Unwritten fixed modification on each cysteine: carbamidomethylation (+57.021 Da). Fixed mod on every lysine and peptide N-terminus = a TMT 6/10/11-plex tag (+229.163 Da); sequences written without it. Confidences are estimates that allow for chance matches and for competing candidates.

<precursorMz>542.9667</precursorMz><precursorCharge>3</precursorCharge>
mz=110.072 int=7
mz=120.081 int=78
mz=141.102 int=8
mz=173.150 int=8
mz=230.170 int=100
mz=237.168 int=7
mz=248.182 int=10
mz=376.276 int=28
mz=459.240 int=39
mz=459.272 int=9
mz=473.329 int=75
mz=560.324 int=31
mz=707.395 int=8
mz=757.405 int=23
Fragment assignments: y1+ +K 376.276, y2+ +P 473.329, y2++ 237.168, b2+ +QT 459.272, b3+ +T 560.324, b4+ +F 707.395, Imm-F 120.081, tag ion 230.170
Call: QTTFANFDPK (almost certain)
Modifications: only the fixed ones | Formula: C69[13C]8H117N15[15N]2O21 | Monoisotopic mass: 1625.8819 Da | Error: -2.2 ppm | Intensity explained: 78% | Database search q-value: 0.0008 | Neutral mass: 1625.878 Da

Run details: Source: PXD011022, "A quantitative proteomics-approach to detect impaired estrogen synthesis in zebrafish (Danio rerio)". Sample: Danio rerio. Recorded for this sample: material: liver; time: 21 days exposure. enzyme=trypsin. The instrument was Q Exactive.